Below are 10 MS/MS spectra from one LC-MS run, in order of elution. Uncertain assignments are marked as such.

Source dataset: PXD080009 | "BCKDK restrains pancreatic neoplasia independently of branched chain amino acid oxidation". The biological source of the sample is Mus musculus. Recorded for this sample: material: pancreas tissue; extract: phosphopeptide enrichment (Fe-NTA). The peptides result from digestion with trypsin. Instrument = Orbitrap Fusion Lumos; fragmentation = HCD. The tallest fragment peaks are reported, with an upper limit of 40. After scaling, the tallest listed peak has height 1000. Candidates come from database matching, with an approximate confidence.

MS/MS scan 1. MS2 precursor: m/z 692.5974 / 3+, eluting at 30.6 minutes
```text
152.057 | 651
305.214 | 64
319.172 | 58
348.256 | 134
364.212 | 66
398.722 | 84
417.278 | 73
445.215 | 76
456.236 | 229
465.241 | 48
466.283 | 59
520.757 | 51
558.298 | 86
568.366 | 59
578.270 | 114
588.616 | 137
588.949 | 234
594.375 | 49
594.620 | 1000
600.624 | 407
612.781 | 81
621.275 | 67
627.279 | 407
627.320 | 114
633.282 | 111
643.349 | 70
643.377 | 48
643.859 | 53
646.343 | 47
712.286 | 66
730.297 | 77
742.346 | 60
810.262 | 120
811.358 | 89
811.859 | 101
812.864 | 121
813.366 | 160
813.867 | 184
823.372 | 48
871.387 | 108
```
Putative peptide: no peptide assigned

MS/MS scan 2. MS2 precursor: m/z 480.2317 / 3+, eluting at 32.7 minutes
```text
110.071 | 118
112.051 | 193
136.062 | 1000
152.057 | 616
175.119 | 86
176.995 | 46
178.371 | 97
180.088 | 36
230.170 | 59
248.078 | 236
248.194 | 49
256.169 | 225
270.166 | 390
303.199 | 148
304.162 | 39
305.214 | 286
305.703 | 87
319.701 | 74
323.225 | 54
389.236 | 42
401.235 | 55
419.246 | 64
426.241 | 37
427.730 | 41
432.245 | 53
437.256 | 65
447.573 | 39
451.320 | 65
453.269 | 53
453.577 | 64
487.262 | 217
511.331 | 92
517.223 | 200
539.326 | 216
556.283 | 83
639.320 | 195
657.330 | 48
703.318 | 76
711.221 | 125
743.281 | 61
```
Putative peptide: (tmtpro)-PHVM(ox)S(ph)PTNR (almost certain)
Modifications: a TMTpro tag on the N-terminus, oxidation on M4 and phosphorylation on S5
Formula: C51[13C]7H97N16[15N]2O20PS
Precursor mass error: -1.9 ppm
Protein match: Arginine-glutamic acid dipeptide repeats protein (Rere, Q80TZ9)
Location: 1254-1262
Organism: Mus musculus
Annotation:
```text
110.071 | 118 "H immonium"
112.051 | 193 "?"
136.062 | 1000 "?"
152.057 | 616 "?"
175.119 | 86 "y1+"
176.995 | 46 "?"
178.371 | 97 "?"
180.088 | 36 "?"
230.170 | 59 "?"
248.078 | 236 "?"
248.194 | 49 "?"
256.169 | 225 "?"
270.166 | 390 "b2++"
303.199 | 148 "?"
304.162 | 39 "?"
305.214 | 286 "tag ion"
305.703 | 87 "?"
319.701 | 74 "b3++"
323.225 | 54 "?"
389.236 | 42 "?"
401.235 | 55 "?"
419.246 | 64 "?"
426.241 | 37 "?"
427.730 | 41 "b5-H3PO4++"
432.245 | 53 "?"
437.256 | 65 "?"
447.573 | 39 "p-H3PO4+++"
451.320 | 65 "?"
453.269 | 53 "?"
453.577 | 64 "?"
487.262 | 217 "y4+"
511.331 | 92 "a2+"
517.223 | 200 "?"
539.326 | 216 "b2+"
556.283 | 83 "y5-H3PO4+"
639.320 | 195 "?"
657.330 | 48 "?"
703.318 | 76 "y6-H3PO4+"
711.221 | 125 "?"
743.281 | 61 "?"
```

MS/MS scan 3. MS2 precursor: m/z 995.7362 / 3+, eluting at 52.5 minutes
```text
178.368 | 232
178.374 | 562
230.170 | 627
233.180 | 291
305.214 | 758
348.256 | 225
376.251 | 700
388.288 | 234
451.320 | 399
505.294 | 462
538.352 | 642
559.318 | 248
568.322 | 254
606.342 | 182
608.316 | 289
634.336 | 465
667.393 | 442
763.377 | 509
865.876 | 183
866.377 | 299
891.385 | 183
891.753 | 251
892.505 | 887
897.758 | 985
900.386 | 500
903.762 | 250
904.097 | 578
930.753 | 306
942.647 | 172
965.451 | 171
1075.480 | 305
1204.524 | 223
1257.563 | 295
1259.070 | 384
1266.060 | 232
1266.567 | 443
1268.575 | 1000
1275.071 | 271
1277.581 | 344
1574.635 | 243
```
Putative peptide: (tmtpro)-AEEEGGS(ph)EEEGS(ph)DRS(ph)PQESK(tmtpro) (highly likely)
Modifications: a TMTpro tag on the N-terminus, phosphorylation on S7, phosphorylation on S12, phosphorylation on S15 and a TMTpro tag on K20
Formula: C98[13C]14H182N27[15N]4O57P3
Precursor mass error: +0.3 ppm
Protein match: Neurofilament medium polypeptide (Nefm, P08553)
Location: 709-728
Organism: Mus musculus
Annotation:
```text
178.368 | 232 "?"
178.374 | 562 "?"
230.170 | 627 "?"
233.180 | 291 "?"
305.214 | 758 "tag ion"
348.256 | 225 "a1+"
376.251 | 700 "b1+"
388.288 | 234 "?"
451.320 | 399 "y1+"
505.294 | 462 "b2+"
538.352 | 642 "y2+"
559.318 | 248 "y7-H3PO4++"
568.322 | 254 "?"
606.342 | 182 "a3+"
608.316 | 289 "?"
634.336 | 465 "b3+"
667.393 | 442 "y3+"
763.377 | 509 "b4+"
865.876 | 183 "?"
866.377 | 299 "?"
891.385 | 183 "?"
891.753 | 251 "?"
892.505 | 887 "y5+"
897.758 | 985 "?"
900.386 | 500 "?"
903.762 | 250 "?"
904.097 | 578 "?"
930.753 | 306 "?"
942.647 | 172 "?"
965.451 | 171 "?"
1075.480 | 305 "b8-H3PO4+"
1204.524 | 223 "b9-H3PO4+"
1257.563 | 295 "?"
1259.070 | 384 "?"
1266.060 | 232 "?"
1266.567 | 443 "?"
1268.575 | 1000 "?"
1275.071 | 271 "?"
1277.581 | 344 "?"
1574.635 | 243 "?"
```

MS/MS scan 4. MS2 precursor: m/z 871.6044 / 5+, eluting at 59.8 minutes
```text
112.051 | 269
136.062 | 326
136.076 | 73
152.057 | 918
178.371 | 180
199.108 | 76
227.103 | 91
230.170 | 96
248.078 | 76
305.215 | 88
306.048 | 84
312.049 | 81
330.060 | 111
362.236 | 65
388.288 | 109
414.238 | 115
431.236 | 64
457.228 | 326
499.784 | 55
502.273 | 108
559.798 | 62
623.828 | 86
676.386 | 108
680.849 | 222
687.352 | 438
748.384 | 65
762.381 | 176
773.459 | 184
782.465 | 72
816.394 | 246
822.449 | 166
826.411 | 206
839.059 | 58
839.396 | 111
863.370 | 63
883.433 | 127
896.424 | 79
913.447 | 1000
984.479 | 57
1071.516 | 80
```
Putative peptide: (tmtpro)-GPPRNYQQNYQNSESGEK(tmtpro)NEGS(ph)ESAPEGQAQQR at M+1 (less likely); (tmtpro)-GPPRN(deam)Y(ph)QQNYQNSESGEK(tmtpro)NEGSESAPEGQAQQR (less likely); (tmtpro)-GPPRNYQQNYQNS(ph)ESGEK(tmtpro)NEGSESAPEGQAQQR at M+1 (less likely); (tmtpro)-GPPRNYQQNYQNSES(ph)GEK(tmtpro)NEGSESAPEGQAQQR at M+1 (less likely)
Annotation (top candidate):
```text
112.051 | 269 "?"
136.062 | 326 "?"
136.076 | 73 "Y immonium"
152.057 | 918 "?"
178.371 | 180 "?"
199.108 | 76 "?"
227.103 | 91 "?"
230.170 | 96 "?"
248.078 | 76 "?"
305.215 | 88 "tag ion"
306.048 | 84 "?"
312.049 | 81 "?"
330.060 | 111 "?"
362.236 | 65 "b1+"
388.288 | 109 "?"
414.238 | 115 "?"
431.236 | 64 "y3+"
457.228 | 326 "y8++"
499.784 | 55 "?"
502.273 | 108 "y4+"
559.798 | 62 "?"
623.828 | 86 "?"
676.386 | 108 "?"
680.849 | 222 "?"
687.352 | 438 "y6+"
748.384 | 65 "?"
762.381 | 176 "?"
773.459 | 184 "?"
782.465 | 72 "?"
816.394 | 246 "y7+"
822.449 | 166 "?"
826.411 | 206 "?"
839.059 | 58 "?"
839.396 | 111 "?"
863.370 | 63 "?"
883.433 | 127 "?"
896.424 | 79 "y8-NH3+"
913.447 | 1000 "y8+"
984.479 | 57 "y9+"
1071.516 | 80 "y10+"
```

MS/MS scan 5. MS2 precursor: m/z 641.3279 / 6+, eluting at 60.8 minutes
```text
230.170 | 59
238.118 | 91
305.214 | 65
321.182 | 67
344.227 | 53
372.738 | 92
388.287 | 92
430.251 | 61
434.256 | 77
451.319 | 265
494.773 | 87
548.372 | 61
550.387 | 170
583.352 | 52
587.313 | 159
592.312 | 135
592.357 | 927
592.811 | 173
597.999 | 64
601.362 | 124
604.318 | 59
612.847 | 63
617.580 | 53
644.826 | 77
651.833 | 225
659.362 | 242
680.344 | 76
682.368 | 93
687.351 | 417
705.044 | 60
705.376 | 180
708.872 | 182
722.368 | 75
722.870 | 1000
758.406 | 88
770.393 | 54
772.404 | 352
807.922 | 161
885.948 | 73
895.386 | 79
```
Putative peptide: (tmtpro)-GEATAERPGEAAVAS(ph)SPSK(tmtpro)ANGQEN(deam)GHVK(tmtpro) (more likely than not); (tmtpro)-GEATAERPGEAAVAS(ph)SPSK(tmtpro)AN(deam)GQENGHVK(tmtpro) (less likely)
Protein match: Myristoylated alanine-rich C-kinase substrate (Marcks, P26645)
Location: 12-40
Organism: Mus musculus
Annotation (top candidate):
```text
230.170 | 59 "?"
238.118 | 91 "?"
305.214 | 65 "tag ion"
321.182 | 67 "?"
344.227 | 53 "y3++"
372.738 | 92 "y4++"
388.287 | 92 "?"
430.251 | 61 "y5++"
434.256 | 77 "?"
451.319 | 265 "y1+"
494.773 | 87 "y6++"
548.372 | 61 "?"
550.387 | 170 "y2+"
583.352 | 52 "?"
587.313 | 159 "b9++"
592.312 | 135 "?"
592.357 | 927 "?"
592.811 | 173 "?"
597.999 | 64 "?"
601.362 | 124 "?"
604.318 | 59 "?"
612.847 | 63 "?"
617.580 | 53 "?"
644.826 | 77 "?"
651.833 | 225 "b10++"
659.362 | 242 "?"
680.344 | 76 "?"
682.368 | 93 "?"
687.351 | 417 "b11++"
705.044 | 60 "?"
705.376 | 180 "?"
708.872 | 182 "?"
722.368 | 75 "?"
722.870 | 1000 "b12++"
758.406 | 88 "?"
770.393 | 54 "?"
772.404 | 352 "b13++"
807.922 | 161 "b14++"
885.948 | 73 "b16-H3PO4++"
895.386 | 79 "?"
```

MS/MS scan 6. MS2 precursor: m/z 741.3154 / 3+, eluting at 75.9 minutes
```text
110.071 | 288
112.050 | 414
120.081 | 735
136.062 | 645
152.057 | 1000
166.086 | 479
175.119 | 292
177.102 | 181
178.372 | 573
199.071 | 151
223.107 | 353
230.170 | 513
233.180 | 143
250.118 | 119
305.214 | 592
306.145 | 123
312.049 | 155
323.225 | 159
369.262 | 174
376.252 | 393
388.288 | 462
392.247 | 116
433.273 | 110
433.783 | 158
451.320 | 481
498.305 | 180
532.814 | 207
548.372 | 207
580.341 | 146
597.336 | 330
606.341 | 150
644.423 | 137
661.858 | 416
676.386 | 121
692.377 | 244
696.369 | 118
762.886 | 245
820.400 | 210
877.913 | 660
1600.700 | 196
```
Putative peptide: (tmtpro)-K(tmtpro)EES(ph)EESDDDM(ox)GF (almost certain)
Modifications: a TMTpro tag on the N-terminus, a TMTpro tag on K1, phosphorylation on S4 and oxidation on M11
Formula: C76[13C]14H139N16[15N]4O40PS
Precursor mass error: -1.0 ppm
Annotation:
```text
110.071 | 288 "?"
112.050 | 414 "?"
120.081 | 735 "F immonium"
136.062 | 645 "?"
152.057 | 1000 "?"
166.086 | 479 "y1+"
175.119 | 292 "?"
177.102 | 181 "?"
178.372 | 573 "?"
199.071 | 151 "?"
223.107 | 353 "y2+"
230.170 | 513 "?"
233.180 | 143 "?"
250.118 | 119 "?"
305.214 | 592 "tag ion"
306.145 | 123 "y3-CH4SO+"
312.049 | 155 "?"
323.225 | 159 "?"
369.262 | 174 "b1++"
376.252 | 393 "?"
388.288 | 462 "?"
392.247 | 116 "?"
433.273 | 110 "?"
433.783 | 158 "b2++"
451.320 | 481 "?"
498.305 | 180 "b3++"
532.814 | 207 "b4-H3PO4++"
548.372 | 207 "?"
580.341 | 146 "?"
597.336 | 330 "b5-H3PO4++"
606.341 | 150 "?"
644.423 | 137 "?"
661.858 | 416 "b6-H3PO4++"
676.386 | 121 "?"
692.377 | 244 "?"
696.369 | 118 "?"
762.886 | 245 "b8-H3PO4++"
820.400 | 210 "b9-H3PO4++"
877.913 | 660 "b10-H3PO4++"
1600.700 | 196 "?"
```

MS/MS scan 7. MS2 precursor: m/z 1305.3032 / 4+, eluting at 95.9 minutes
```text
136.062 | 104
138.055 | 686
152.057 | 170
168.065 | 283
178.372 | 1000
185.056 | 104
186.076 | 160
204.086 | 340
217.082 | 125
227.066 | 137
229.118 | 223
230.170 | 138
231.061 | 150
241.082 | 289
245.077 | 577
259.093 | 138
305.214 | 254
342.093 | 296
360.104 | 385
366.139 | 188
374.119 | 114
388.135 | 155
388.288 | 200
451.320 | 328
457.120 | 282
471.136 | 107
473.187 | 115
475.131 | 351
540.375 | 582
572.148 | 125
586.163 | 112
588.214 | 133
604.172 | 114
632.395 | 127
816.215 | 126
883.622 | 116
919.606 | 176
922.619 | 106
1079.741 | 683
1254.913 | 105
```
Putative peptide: LDEDDEDDDEDDEDDEDDDDDDFDEEETEEK(tmtpro)VPVK(tmtpro)K(tmtpro) (about even)
Annotation:
```text
136.062 | 104 "?"
138.055 | 686 "?"
152.057 | 170 "?"
168.065 | 283 "?"
178.372 | 1000 "?"
185.056 | 104 "?"
186.076 | 160 "?"
204.086 | 340 "?"
217.082 | 125 "?"
227.066 | 137 "?"
229.118 | 223 "b2+"
230.170 | 138 "?"
231.061 | 150 "?"
241.082 | 289 "?"
245.077 | 577 "?"
259.093 | 138 "?"
305.214 | 254 "tag ion"
342.093 | 296 "internal DED-H2O"
360.104 | 385 "internal DED"
366.139 | 188 "?"
374.119 | 114 "internal DEE"
388.135 | 155 "internal EEE"
388.288 | 200 "?"
451.320 | 328 "y1+"
457.120 | 282 "?"
471.136 | 107 "?"
473.187 | 115 "b4+"
475.131 | 351 "internal DEDD"
540.375 | 582 "y4++"
572.148 | 125 "?"
586.163 | 112 "?"
588.214 | 133 "b5+"
604.172 | 114 "?"
632.395 | 127 "?"
816.215 | 126 "?"
883.622 | 116 "y2+"
919.606 | 176 "?"
922.619 | 106 "?"
1079.741 | 683 "y4+"
1254.913 | 105 "?"
```

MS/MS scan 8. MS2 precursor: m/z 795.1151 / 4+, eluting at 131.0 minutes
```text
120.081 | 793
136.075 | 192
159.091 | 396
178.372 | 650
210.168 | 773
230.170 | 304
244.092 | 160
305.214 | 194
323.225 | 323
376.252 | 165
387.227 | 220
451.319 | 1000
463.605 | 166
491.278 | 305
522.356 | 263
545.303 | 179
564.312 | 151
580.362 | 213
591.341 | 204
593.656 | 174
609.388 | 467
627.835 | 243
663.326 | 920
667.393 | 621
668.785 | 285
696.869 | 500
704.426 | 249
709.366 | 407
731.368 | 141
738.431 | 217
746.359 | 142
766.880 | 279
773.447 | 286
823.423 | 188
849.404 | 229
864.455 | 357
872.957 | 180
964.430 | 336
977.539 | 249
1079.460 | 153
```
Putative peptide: (tmtpro)-ATGGLC(cam)LLGAY(ph)ADSDDDESDVSEK(tmtpro) at M+1 (more likely than not); (tmtpro)-ATGGLC(cam)LLGAYADSDDDES(ph)DVSEK(tmtpro) at M+1 (less likely); (tmtpro)-ATGGLC(cam)LLGAYADS(ph)DDDESDVSEK(tmtpro) at M+1 (less likely)
Too few site-determining ions to place the modification firmly.
Protein match: Formin-binding protein 4 (Fnbp4, Q6ZQ03)
Location: 107-130
Organism: Mus musculus
Annotation (top candidate):
```text
120.081 | 793 "?"
136.075 | 192 "Y immonium"
159.091 | 396 "?"
178.372 | 650 "?"
210.168 | 773 "?"
230.170 | 304 "?"
244.092 | 160 "?"
305.214 | 194 "tag ion"
323.225 | 323 "?"
376.252 | 165 "b1+"
387.227 | 220 "?"
451.319 | 1000 "y1+"
463.605 | 166 "?"
491.278 | 305 "?"
522.356 | 263 "?"
545.303 | 179 "?"
564.312 | 151 "?"
580.362 | 213 "y2+"
591.341 | 204 "b4+"
593.656 | 174 "?"
609.388 | 467 "?"
627.835 | 243 "?"
663.326 | 920 "?"
667.393 | 621 "y3+"
668.785 | 285 "?"
696.869 | 500 "?"
704.426 | 249 "b5+"
709.366 | 407 "?"
731.368 | 141 "?"
738.431 | 217 "?"
746.359 | 142 "?"
766.880 | 279 "?"
773.447 | 286 "?"
823.423 | 188 "?"
849.404 | 229 "?"
864.455 | 357 "b6+"
872.957 | 180 "?"
964.430 | 336 "?"
977.539 | 249 "b7+"
1079.460 | 153 "?"
```

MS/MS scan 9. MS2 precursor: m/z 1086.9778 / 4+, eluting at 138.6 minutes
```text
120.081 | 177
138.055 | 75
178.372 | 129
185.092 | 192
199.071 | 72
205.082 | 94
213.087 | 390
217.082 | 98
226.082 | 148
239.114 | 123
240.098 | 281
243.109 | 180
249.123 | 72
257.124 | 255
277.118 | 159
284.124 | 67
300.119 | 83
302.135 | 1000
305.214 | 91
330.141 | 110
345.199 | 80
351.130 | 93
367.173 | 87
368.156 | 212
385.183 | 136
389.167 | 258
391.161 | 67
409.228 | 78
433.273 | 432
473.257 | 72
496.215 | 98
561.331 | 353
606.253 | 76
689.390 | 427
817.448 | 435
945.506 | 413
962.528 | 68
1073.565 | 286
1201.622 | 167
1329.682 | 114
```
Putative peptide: (tmtpro)-QQQQQQQQQQQEQQHSSFEDELS(ph)EVFENQSPDA (less likely); (tmtpro)-QQQQQQQQQQQEQQHSS(ph)FEDELSEVFENQSPDA (less likely); (tmtpro)-QQQQQQQQQQQEQQHS(ph)SFEDELSEVFENQSPDA (less likely); (tmtpro)-QQQQQQQQQQQEQQHSSFEDELSEVFENQS(ph)PDA (less likely)
Too few site-determining ions to place the modification firmly.
Protein match: Chromogranin-A (Chga, P26339)
Location: 103-135
Organism: Mus musculus
Annotation (top candidate):
```text
120.081 | 177 "F immonium"
138.055 | 75 "?"
178.372 | 129 "?"
185.092 | 192 "internal SP"
199.071 | 72 "?"
205.082 | 94 "y2+"
213.087 | 390 "internal PD"
217.082 | 98 "?"
226.082 | 148 "?"
239.114 | 123 "?"
240.098 | 281 "?"
243.109 | 180 "internal NQ"
249.123 | 72 "internal FE-CO"
257.124 | 255 "internal QQ"
277.118 | 159 "internal FE"
284.124 | 67 "y3-H2O+"
300.119 | 83 "internal SPD"
302.135 | 1000 "y3+"
305.214 | 91 "tag ion"
330.141 | 110 "internal NQS"
345.199 | 80 "?"
351.130 | 93 "?"
367.173 | 87 "?"
368.156 | 212 "?"
385.183 | 136 "internal QQQ"
389.167 | 258 "y4+"
391.161 | 67 "internal FEN"
409.228 | 78 "?"
433.273 | 432 "b1+"
473.257 | 72 "?"
496.215 | 98 "?"
561.331 | 353 "b2+"
606.253 | 76 "?"
689.390 | 427 "b3+"
817.448 | 435 "b4+"
945.506 | 413 "b5+"
962.528 | 68 "?"
1073.565 | 286 "b6+"
1201.622 | 167 "b7+"
1329.682 | 114 "b8+"
```

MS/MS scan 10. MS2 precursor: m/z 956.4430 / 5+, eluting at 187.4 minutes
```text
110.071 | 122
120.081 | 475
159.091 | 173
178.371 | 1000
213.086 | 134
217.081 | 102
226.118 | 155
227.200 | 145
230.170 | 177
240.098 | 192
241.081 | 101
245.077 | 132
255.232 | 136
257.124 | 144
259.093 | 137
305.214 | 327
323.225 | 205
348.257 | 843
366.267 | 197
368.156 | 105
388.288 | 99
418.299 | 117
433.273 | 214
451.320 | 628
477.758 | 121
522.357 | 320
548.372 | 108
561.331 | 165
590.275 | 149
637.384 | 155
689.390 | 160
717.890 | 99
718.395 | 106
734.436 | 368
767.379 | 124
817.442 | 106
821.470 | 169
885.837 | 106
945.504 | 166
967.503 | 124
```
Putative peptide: (tmtpro)-QQQQQQQQQQQEQQHSSFEDELS(ph)EVFENQSPDAK(tmtpro) at M+1 (less likely); (tmtpro)-QQQQQQQQQQQEQQHS(ph)SFEDELSEVFENQSPDAK(tmtpro) at M+1 (less likely); (tmtpro)-QQQQQQQQQQQEQQHSS(ph)FEDELSEVFENQSPDAK(tmtpro) at M+1 (less likely); (tmtpro)-QQQQQQQQQQQEQQHSSFEDELSEVFENQS(ph)PDAK(tmtpro) at M+1 (less likely)
Too few site-determining ions to place the modification firmly.
Protein match: Chromogranin-A (Chga, P26339)
Location: 103-136
Organism: Mus musculus
Annotation (top candidate):
```text
110.071 | 122 "H immonium"
120.081 | 475 "F immonium"
159.091 | 173 "?"
178.371 | 1000 "?"
213.086 | 134 "?"
217.081 | 102 "?"
226.118 | 155 "?"
227.200 | 145 "?"
230.170 | 177 "?"
240.098 | 192 "?"
241.081 | 101 "?"
245.077 | 132 "?"
255.232 | 136 "?"
257.124 | 144 "?"
259.093 | 137 "?"
305.214 | 327 "tag ion"
323.225 | 205 "?"
348.257 | 843 "?"
366.267 | 197 "?"
368.156 | 105 "?"
388.288 | 99 "?"
418.299 | 117 "?"
433.273 | 214 "b1+"
451.320 | 628 "y1+"
477.758 | 121 "?"
522.357 | 320 "y2+"
548.372 | 108 "?"
561.331 | 165 "b2+"
590.275 | 149 "?"
637.384 | 155 "y3+"
689.390 | 160 "b3+"
717.890 | 99 "?"
718.395 | 106 "?"
734.436 | 368 "y4+"
767.379 | 124 "?"
817.442 | 106 "b4+"
821.470 | 169 "y5+"
885.837 | 106 "?"
945.504 | 166 "b5+"
967.503 | 124 "?"
```